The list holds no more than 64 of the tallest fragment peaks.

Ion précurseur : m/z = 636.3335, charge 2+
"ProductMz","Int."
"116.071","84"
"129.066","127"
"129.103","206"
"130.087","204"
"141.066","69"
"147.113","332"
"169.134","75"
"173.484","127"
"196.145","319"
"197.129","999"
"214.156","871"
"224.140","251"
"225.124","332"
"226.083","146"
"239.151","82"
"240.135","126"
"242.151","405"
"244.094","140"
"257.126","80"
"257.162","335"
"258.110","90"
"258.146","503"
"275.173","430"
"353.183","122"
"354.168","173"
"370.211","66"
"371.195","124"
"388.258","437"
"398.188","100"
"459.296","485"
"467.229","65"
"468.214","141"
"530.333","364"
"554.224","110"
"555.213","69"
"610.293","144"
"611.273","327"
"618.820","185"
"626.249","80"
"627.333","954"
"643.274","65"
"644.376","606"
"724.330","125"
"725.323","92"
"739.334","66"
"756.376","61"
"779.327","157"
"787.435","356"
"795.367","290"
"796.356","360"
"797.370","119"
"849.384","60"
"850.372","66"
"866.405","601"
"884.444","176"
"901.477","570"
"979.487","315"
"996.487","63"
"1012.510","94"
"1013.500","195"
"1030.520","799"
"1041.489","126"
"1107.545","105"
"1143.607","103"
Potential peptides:
* QLENE[+14.0157]NAALQK [90%]
Modifications: methylation on E5
Chemical formula: C53H90N16O20
Share of listed intensity explained: 77%
Organism: Mytilus edulis
Precursor neutral mass: 1270.652 Da
Assignments:
p-H2O^2+: 627.333
a2: 214.156
y9: 1030.520
y6: 644.376
b8-H2O: 866.405
y8: 901.477
y2-NH3: 258.146
y4: 459.296
y3: 388.258
y2: 275.173
b2: 242.151
y5: 530.333
b7-NH3: 796.356
y7: 787.435
y2-H2O: 257.162
b2-NH3: 225.124
y1: 147.113
b5-NH3: 611.273
b9-H2O: 979.487
b7-H2O: 795.367
b2-H2O: 224.140
y1-H2O: 129.103
y1-NH3: 130.087
y9-NH3: 1013.500
y8-NH3: 884.444
b3-NH3: 354.168
int(EN-H2O): 226.083
b4-NH3: 468.214
int(EN): 244.094
b6-H2O: 724.330
b3: 371.195
b3-H2O: 353.183
b10-H2O: 1107.545
y10: 1143.607
y9-H2O: 1012.510
int(NE[+14.0157]): 258.110
int(NAA): 257.126
int(NAAL): 370.211
b4-H2O: 467.229

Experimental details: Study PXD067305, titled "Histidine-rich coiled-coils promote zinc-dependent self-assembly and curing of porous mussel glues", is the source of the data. Material from Mytilus edulis was analysed. The proteins had been digested by trypsin. These spectra were measured on Orbitrap Fusion.